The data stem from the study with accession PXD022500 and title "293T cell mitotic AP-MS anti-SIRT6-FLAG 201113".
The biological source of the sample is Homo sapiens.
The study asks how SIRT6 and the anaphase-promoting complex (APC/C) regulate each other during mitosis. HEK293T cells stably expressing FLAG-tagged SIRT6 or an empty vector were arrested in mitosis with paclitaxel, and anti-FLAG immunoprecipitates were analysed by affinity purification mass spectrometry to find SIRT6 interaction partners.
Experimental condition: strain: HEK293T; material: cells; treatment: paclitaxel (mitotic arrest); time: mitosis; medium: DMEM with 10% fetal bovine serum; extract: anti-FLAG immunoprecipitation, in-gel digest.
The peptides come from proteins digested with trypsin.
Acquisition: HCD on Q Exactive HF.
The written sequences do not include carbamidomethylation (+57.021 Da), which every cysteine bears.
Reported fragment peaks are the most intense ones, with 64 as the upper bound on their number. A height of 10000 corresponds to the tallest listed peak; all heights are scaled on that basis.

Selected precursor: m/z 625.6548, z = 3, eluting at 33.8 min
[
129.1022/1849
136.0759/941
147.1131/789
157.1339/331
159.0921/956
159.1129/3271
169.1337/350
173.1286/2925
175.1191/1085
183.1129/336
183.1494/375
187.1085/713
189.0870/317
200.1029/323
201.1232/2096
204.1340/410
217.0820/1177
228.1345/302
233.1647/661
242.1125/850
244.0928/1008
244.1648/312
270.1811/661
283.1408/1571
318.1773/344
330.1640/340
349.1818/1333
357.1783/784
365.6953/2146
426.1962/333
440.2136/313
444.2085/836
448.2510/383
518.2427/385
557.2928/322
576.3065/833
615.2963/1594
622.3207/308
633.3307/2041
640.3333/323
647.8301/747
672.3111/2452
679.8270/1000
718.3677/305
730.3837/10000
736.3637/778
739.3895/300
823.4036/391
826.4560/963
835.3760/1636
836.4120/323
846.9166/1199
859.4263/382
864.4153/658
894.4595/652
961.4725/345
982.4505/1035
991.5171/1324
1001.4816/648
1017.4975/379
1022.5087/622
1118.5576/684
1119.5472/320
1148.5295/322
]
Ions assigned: 730.3837 y7; 159.1129 VS-CO internal; 173.1286 a2; 365.6953 y7++; 201.1232 b2; 633.3307 y6; 283.1408 PGQ internal; 349.1818 y3; 175.1191 y1; 244.0928 QD internal; 444.2085 b4; 576.3065 y5; 357.1783 y7-NH3++; 187.1085 VS internal; 894.4595 y17++; 448.2510 y4; 859.4263 y8; 1017.4975 y10; 330.1640 DLT internal; 183.1129 b2-H2O; 426.1962 b4-H2O; 640.3333 b6-H2O; 557.2928 b5; 228.1345 QV internal
Sequences that fit:
1) SIQDLTVTGTEPGQVSSR, probability 99%
Molecular formula: C77H131N23O31; Calculated monoisotopic mass: 1873.9381 Da; Precursor mass error: +2.4 ppm; Share of listed intensity explained: 54%; Bond coverage: 12 of 17; Species: Homo sapiens; Stretches of unproven order: Q3-D4, T6-T8, G9-T10